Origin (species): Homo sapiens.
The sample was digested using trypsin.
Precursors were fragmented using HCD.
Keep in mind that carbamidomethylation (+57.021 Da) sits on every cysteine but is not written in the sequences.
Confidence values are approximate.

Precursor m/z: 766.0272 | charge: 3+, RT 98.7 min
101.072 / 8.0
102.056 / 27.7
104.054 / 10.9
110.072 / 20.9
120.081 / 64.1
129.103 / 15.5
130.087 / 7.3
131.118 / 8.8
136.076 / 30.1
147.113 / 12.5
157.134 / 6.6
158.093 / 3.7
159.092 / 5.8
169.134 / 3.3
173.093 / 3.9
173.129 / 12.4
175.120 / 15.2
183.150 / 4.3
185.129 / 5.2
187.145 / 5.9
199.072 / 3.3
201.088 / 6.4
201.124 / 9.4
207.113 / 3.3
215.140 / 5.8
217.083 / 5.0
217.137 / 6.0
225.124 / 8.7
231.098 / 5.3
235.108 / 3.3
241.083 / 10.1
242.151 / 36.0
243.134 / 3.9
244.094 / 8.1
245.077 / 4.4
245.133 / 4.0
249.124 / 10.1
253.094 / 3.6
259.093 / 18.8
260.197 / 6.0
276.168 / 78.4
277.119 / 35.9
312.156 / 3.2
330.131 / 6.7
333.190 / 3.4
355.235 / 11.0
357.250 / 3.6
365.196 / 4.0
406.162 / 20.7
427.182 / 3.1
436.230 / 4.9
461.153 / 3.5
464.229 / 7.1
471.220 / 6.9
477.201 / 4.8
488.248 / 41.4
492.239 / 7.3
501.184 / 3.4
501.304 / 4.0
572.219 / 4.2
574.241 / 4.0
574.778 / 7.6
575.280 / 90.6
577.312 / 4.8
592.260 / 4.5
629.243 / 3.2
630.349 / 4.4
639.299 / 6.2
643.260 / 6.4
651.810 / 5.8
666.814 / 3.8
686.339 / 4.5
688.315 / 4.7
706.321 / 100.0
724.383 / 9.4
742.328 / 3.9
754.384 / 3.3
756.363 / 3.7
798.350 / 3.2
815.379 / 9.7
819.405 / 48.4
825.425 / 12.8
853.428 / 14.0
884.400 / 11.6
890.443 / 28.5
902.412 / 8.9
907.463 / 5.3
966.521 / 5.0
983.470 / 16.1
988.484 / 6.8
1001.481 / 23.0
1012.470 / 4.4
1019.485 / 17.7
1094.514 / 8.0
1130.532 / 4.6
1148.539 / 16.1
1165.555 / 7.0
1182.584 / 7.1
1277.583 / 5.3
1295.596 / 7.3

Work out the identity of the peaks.
y1 175.120, y2 276.168, y4 488.248, y5 575.280, y6 706.321, y7 819.405, y8 890.443, y9 1019.485, y11 1295.596, b2 242.151, b3 355.235, b6 686.339, b7 815.379, b8 902.412, b9 1001.481, b11 1277.583, y1-NH3 158.093, y4-NH3 471.220, y6-H2O 688.315, y11-H2O++ 639.299, b2-NH3 225.124, b7-NH3 798.350, b8-H2O 884.400, b9-H2O 983.470, b10-H2O 1130.532, p++ 1148.539, internal AL-CO 157.134, internal EA-CO 173.093, internal LS-CO 173.129, internal AL 185.129, internal ES-H2O 199.072, internal EA 201.088, internal LS 201.124, internal ES 217.083, internal LM-CO 217.137, internal EE-CO 231.098, internal EE-H2O 241.083, internal DE 245.077, internal LM 245.133, internal FE-CO 249.124, internal EE 259.093, internal FE 277.119, internal EEA 330.131, internal FEE 406.162, internal SDEE 461.153, internal FEEA 477.201, immonium Q 101.072, immonium E 102.056, immonium M 104.054, immonium F 120.081

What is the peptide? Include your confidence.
{"LQLSDEESVFEEALMSPDTR": 0.99}

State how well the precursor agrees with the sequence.
Theoretical m/z = 766.0265, thus error = +0.9 ppm.

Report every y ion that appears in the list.
y1, y2, y4, y5, y6, y7, y8, y9 and y11.

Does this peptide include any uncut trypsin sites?
No site was missed.

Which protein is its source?
Pleckstrin homology-like domain family B member 2 (PHLDB2, Q86SQ0), residues 486 to 505.